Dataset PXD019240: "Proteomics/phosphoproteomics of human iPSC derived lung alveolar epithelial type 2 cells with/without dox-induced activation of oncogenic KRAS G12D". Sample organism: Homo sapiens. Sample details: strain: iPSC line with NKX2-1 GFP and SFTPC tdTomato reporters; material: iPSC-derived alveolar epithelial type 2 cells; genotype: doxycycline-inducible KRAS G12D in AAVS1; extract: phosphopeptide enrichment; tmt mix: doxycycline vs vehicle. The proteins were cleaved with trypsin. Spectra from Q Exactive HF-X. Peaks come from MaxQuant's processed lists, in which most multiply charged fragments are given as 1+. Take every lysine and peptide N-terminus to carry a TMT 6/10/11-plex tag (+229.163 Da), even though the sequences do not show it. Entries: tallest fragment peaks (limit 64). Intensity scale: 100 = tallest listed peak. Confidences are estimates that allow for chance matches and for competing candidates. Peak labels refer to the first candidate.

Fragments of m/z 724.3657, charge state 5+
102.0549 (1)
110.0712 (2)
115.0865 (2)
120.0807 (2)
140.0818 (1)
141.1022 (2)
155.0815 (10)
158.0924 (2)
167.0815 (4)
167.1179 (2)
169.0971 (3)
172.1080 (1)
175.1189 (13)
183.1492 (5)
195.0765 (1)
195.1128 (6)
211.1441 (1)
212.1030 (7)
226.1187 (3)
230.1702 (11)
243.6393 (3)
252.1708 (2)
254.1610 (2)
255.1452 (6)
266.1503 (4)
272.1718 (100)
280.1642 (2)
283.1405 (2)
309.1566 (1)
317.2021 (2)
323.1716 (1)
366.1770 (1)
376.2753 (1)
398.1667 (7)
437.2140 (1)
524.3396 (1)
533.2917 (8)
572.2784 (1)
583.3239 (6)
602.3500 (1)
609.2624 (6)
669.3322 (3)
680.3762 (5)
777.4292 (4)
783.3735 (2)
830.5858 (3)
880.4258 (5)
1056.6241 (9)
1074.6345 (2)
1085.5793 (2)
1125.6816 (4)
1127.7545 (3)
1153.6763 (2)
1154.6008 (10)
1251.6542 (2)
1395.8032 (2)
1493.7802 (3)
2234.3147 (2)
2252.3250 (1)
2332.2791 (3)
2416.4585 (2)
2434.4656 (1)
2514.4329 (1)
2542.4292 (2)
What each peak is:
mz,ion
272.1718,y2
175.1189,y1
230.1702,whole tag
1154.6008,b6-H3PO4
155.0815,internal PG
533.2917,b3-H3PO4
212.1030,internal PGG
398.1667,internal PGAGD
255.1452,y2-NH3
183.1492,internal PL-CO
880.4258,y10
226.1187,internal PGA
669.3322,y7
1493.7802,b9-H3PO4
1085.5793,b5
254.1610,y2-H2O
283.1405,internal GPGA
1251.6542,b7-H3PO4
317.2021,b1
158.0924,y1-NH3
120.0807,imm. F
783.3735,y9
572.2784,y6
437.2140,internal PGGPGA
366.1770,internal PGGPG
102.0549,imm. E
309.1566,internal PGGP
211.1441,internal PL
Candidate: SFS(ph)PKS(ph)PLELGEKLS(ph)PLPGGPGAGDPR [85%]
Mods: phosphorylation on S3, phosphorylation on S6 and phosphorylation on S15 | Formula: C144[13C]12H255N35[15N]3O53P3 | Bond coverage: 8 of 26 | Protein: NGFI-A-binding protein 2 (NAB2, Q15742) | Protein positions: 157-183 | Organism: Homo sapiens | Neutral mass: 3616.792 Da | Residues the ladder does not order: F2-K5, S6-L17, G22-D25